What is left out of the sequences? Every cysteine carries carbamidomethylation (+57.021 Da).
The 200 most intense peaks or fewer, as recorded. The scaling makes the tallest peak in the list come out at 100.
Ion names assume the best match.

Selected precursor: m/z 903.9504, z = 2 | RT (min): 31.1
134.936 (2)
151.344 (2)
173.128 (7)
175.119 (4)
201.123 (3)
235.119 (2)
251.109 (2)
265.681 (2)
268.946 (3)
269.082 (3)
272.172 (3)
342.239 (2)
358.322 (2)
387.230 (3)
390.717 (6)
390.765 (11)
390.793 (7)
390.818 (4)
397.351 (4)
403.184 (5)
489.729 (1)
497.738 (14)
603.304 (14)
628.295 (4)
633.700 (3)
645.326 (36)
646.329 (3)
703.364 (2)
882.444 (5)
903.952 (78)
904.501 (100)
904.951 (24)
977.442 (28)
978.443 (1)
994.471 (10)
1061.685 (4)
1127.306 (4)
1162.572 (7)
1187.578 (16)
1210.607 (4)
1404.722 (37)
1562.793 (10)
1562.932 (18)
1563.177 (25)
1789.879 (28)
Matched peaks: 175.119 y_1 +R; 272.172 y_2 +P; 645.326 y_5 +GCR; 994.471 y_8 +PHN[Deamidated]; 497.738 y_8++; 1404.722 y_12; 201.123 b_2 +SI; 403.184 b_4 +SD; 603.304 b_6 +VT; 1162.572 b_11; 628.295 y_5-NH3; 977.442 y_8-NH3; 1187.578 y_10-NH3; 173.128 a_2; 903.952 prec++; 235.119 int. PH; 646.329 y_5 isotope; 978.443 y_8-NH3 isotope
Best candidate: SISDVTPIPHN[Deamidated]GCRPR
Certainty: 0.90
Could also be: none
Formula: C75H123N25O25S | Theoretical neutral mass: 1805.8843 Da | Observed mass: 1805.886 Da | Stretches of unproven order: S1-I2, S3-D4, V5-T6, P7-I8, P9-N11, G12-R14

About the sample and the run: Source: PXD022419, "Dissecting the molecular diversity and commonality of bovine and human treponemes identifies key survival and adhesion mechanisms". Enzyme used for proteolysis: trypsin. Data acquired on Q Exactive.